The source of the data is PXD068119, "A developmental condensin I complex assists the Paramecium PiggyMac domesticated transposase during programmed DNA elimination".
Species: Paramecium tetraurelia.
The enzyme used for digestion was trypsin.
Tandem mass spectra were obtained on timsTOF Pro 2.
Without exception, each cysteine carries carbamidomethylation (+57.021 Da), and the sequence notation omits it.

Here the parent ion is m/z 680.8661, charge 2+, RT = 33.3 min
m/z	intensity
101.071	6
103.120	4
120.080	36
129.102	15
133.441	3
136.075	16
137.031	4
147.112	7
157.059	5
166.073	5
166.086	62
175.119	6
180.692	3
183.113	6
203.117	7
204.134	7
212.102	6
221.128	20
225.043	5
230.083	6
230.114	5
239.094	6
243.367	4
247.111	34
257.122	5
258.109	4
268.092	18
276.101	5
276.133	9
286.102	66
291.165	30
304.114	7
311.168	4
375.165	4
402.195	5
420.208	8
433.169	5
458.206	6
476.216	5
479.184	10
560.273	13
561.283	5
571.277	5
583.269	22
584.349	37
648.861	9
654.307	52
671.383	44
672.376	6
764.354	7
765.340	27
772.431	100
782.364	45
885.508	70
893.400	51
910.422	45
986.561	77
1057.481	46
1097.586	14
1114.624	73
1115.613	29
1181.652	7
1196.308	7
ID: VM[Oxidation]QTLTSPNVVR (secure, 99%)
Explained intensity: 39%
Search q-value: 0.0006
Order not fixed by the main ion series: V1-M2, P8-V11
Peak assignments:
  175.119 y1
  584.349 y5
  671.383 y6
  772.431 y7
  885.508 y8
  986.561 y9
  1114.624 y10
  247.111 b2
  375.165 b3
  476.216 b4
  1097.586 y10-17
  183.113 b2-64
  311.168 b3-64
  458.206 b4-18
  101.071 Imm-Q